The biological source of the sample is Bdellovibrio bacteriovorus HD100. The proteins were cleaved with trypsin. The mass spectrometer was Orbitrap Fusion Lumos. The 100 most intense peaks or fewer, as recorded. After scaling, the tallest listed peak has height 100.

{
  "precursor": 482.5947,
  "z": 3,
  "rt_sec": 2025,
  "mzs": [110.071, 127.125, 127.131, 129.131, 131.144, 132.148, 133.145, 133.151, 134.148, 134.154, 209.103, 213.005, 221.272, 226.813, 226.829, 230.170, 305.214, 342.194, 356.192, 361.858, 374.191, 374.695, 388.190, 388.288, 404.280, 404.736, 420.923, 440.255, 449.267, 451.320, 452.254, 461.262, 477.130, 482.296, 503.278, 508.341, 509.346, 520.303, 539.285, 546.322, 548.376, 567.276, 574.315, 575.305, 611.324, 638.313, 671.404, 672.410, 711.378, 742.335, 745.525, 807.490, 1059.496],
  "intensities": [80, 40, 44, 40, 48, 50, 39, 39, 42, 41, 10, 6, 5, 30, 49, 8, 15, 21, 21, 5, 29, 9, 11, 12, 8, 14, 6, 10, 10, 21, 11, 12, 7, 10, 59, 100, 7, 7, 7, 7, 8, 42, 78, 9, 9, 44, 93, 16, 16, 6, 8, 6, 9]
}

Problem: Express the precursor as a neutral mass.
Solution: 1444.762 Da, the result of (m/z minus 1.00728) times 3.

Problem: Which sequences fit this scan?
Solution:
1) (+304.21)-M(+15.99)DAHYGK(+304.21) [99%]

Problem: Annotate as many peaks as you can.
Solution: 451.320 y1, 508.341 y2, 671.404 y3, 404.736 y4 2+, 440.255 y5 2+, 452.254 b1, 567.276 b2, 638.313 b3, 388.190 b4 2+, 503.278 b2-CH4SO, 574.315 b3-CH4SO, 711.378 b4-CH4SO, 539.285 a2, 461.262 precursor-CH4SO 3+, 209.103 int(AH), 110.071 imm(H), 305.214 whole tag, 127.125 tag reporter, 127.131 tag reporter, 129.131 tag reporter, 131.144 tag reporter, 132.148 tag reporter, 133.145 tag reporter, 133.151 tag reporter, 134.148 tag reporter, 134.154 tag reporter, 509.346 y2 isotope, 672.410 y3 isotope

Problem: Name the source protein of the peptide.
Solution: Gamma-glutamylcyclotransferase (Bd1350, Q6MNB0), residues 1 to 7.

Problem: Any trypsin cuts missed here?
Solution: Zero.

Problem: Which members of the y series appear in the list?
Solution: y1, y2, y3, y4 and y5.